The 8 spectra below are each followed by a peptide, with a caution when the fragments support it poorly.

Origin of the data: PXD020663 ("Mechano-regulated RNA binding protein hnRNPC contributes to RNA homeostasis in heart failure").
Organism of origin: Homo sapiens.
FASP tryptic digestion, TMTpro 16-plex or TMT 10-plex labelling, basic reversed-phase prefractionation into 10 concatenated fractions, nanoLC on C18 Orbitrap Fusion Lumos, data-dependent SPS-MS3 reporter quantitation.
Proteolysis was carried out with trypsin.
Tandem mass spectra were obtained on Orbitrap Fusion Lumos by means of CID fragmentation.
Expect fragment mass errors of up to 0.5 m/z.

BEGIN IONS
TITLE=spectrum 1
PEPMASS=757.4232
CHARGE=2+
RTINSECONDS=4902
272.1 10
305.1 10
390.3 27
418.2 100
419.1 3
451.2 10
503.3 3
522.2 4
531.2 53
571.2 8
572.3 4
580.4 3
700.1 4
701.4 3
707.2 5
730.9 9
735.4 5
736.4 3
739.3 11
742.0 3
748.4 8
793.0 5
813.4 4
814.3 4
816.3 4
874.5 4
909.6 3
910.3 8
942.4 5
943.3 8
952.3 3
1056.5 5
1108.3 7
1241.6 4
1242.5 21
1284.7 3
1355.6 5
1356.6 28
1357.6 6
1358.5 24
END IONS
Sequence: [TMTpro]-TFFLEIGEPR as its M+1 isotope, probability 50%
Peak assignments: y2 (272.1); y5 (571.2); y8-NH3 (943.3); b8 (1241.6)

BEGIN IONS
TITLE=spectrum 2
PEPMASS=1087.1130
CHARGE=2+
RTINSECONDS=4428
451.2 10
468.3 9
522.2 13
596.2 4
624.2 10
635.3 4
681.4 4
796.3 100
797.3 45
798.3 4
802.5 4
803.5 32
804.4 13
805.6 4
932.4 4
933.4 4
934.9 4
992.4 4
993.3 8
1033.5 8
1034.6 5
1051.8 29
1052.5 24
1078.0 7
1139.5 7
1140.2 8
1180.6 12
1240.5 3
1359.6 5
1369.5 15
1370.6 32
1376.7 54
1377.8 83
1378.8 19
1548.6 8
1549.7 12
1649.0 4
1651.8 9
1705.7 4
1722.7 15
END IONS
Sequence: [TMTpro]-YGVGDPVFTEPAIAK[TMTpro] as its M+1 isotope, probability 99%
Modified residues: a TMTpro tag on the N-terminus and a TMTpro tag on K15; Protein: Titin (TTN, Q8WZ42); Position in protein: 20395-20409
Peak assignments: y1 (451.2); b1 (468.3); y2 (522.2); a3 (596.2); b3 (624.2); y3 (635.3); b4 (681.4); b5 (796.3); b5 M+1 (797.3); y5 (803.5); y5 M+1 (804.4); y6 (932.4); b7 (992.4); y7 (1033.5); y7 M+1 (1034.6); b8 (1139.5); y8 (1180.6); b9 (1240.5); y10-NH3 (1359.6); b10 (1369.5); y10 (1376.7); y12 (1548.6)

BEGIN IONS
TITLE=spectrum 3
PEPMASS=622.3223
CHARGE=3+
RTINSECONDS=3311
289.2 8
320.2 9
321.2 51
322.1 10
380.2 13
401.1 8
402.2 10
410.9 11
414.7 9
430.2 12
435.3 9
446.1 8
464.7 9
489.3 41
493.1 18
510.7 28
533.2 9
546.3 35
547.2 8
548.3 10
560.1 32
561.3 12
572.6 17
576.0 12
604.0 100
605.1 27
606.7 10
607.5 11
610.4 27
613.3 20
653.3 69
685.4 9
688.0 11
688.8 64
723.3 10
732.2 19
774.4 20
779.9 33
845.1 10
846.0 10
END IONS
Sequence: [TMTpro]-K[Succinyl]ATDAEADVASLNR, probability 70%
Peak assignments: y2 (289.2); y3 (402.2); b4++ (410.9); y4 (489.3); b6++ (510.7); b7++ (546.3); y5 (560.1); y5 M+1 (561.3); b8++ (604.0); b9++ (653.3); b10++ (688.8); b11-H2O++ (723.3); y7 (774.4); b12-H2O++ (779.9)

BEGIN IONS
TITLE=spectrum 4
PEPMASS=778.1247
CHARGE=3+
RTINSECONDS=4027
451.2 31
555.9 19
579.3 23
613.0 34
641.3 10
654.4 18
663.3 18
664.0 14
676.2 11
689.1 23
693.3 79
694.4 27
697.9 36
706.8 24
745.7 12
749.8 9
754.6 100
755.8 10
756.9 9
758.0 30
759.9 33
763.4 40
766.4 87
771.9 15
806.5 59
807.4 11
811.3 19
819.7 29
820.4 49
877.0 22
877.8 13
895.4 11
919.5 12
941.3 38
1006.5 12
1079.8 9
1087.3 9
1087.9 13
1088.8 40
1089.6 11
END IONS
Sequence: [TMTpro]-VQLLHSQNTSLINQK[TMTpro] as its M+1 isotope, probability 90%
Modified residues: a TMTpro tag on the N-terminus and a TMTpro tag on K15
Peak assignments: y1 (451.2); b7++ (555.9); y2 (579.3); b8++ (613.0); b9-H2O++ (654.4); b9++ (663.3); y3 (693.3); y3 M+1 (694.4); b10-H2O++ (697.9); b10++ (706.8); b11++ (763.4); p-H2O+++ (771.9); y4 (806.5); y4 M+1 (807.4); b12++ (820.4); b13++ (877.0); b5 (895.4); y5 (919.5); b14++ (941.3); y6 (1006.5)

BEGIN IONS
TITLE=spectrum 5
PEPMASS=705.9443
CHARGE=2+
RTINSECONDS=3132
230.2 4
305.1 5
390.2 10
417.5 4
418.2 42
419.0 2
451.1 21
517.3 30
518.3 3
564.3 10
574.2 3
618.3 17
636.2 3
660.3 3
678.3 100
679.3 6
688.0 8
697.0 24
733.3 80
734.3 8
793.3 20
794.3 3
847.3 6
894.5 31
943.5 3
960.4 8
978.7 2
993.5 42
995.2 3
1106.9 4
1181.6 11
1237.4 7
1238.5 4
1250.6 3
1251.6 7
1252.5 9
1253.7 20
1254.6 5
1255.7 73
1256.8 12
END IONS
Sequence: [TMTpro]-IVTN[Deamidated]NLK[TMTpro], probability 99%
Modified residues: a TMTpro tag on the N-terminus, deamidation on N4 and a TMTpro tag on K7; Protein: Tropomyosin beta chain (TPM2, P07951); Position in protein: 199-205
Peak assignments: a1 (390.2); b1 (418.2); b1 M+1 (419.0); y1 (451.1); b2 (517.3); b2 M+1 (518.3); y2 (564.3); b3 (618.3); y3-H2O (660.3); y3 (678.3); y3 M+1 (679.3); p-H2O++ (697.0); b4 (733.3); b4 M+1 (734.3); y4 (793.3); y4 M+1 (794.3); b5 (847.3); y5 (894.5); b6-NH3 (943.5); b6 (960.4); y6 (993.5)

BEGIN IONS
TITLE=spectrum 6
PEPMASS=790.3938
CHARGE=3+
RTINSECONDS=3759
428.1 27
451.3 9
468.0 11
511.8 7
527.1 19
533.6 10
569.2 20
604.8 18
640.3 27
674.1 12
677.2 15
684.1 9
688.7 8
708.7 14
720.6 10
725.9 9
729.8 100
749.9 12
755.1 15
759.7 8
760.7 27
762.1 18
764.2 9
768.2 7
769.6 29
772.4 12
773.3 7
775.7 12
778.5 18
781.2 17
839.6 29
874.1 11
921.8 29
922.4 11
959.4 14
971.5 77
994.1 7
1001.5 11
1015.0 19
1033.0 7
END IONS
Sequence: [TMTpro]-YTPSGQAGAAASESLFVSNHA, probability 90%
Modified residues: a TMTpro tag on the N-terminus; Protein: Fructose-bisphosphate aldolase A (ALDOA, P04075); Position in protein: 343-363; Peptide ends: one end was not made by the enzyme
Peak assignments: y4 (428.1); b1 (468.0); y5 (527.1); b2 (569.2); b10++ (604.8); b11++ (640.3); y6 (674.1); b12++ (684.1); b15-H2O++ (839.6); b16++ (921.8); b17++ (971.5); b18++ (1015.0)

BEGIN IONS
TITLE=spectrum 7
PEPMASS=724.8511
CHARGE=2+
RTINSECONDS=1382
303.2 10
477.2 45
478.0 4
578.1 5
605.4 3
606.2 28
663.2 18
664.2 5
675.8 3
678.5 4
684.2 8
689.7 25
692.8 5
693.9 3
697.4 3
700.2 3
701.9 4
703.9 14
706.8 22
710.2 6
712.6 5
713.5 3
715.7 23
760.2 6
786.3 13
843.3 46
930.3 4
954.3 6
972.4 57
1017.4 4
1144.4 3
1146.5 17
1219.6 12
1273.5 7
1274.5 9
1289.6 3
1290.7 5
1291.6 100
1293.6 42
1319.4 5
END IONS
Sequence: [TMTpro]-GDEGPP[Oxidation]GSEGAR, probability 75%
Peak assignments: y3 (303.2); b2 (477.2); b2 M+1 (478.0); a3 (578.1); b3 (606.2); b4 (663.2); b4 M+1 (664.2); p-H2O++ (715.7); b5 (760.2); y8 (786.3); y9 (843.3); b7 (930.3); y10-H2O (954.3); y10 (972.4); b8 (1017.4); b9 (1146.5); b11 (1274.5)

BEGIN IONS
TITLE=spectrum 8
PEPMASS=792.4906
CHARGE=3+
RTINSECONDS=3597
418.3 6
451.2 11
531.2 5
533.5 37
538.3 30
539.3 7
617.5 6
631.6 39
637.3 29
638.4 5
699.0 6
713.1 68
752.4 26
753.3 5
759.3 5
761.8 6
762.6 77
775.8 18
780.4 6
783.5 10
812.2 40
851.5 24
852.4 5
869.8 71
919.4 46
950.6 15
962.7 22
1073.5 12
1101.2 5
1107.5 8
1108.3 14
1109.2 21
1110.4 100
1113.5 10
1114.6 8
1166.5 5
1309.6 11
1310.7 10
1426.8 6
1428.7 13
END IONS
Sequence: [TMTpro]-TVK[TMTpro]QPVYVVDVSK[TMTpro] as its M+1 isotope, probability 99%
Modified residues: a TMTpro tag on the N-terminus, a TMTpro tag on K3 and a TMTpro tag on K13; Protein: NADH dehydrogenase [ubiquinone] 1 alpha subcomplex subunit 9, mitochondrial (NDUFA9, Q16795); Position in protein: 235-247
Peak assignments: y1 (451.2); b4++ (533.5); y2 (538.3); y2 M+1 (539.3); b6++ (631.6); y3 (637.3); y3 M+1 (638.4); b7++ (713.1); y4 (752.4); y4 M+1 (753.3); b8++ (762.6); b9++ (812.2); y5 (851.5); y5 M+1 (852.4); b10++ (869.8); b11++ (919.4); y6 (950.6); b12++ (962.7); y7 (1113.5); y7 M+1 (1114.6); y9 (1309.6); y9 M+1 (1310.7)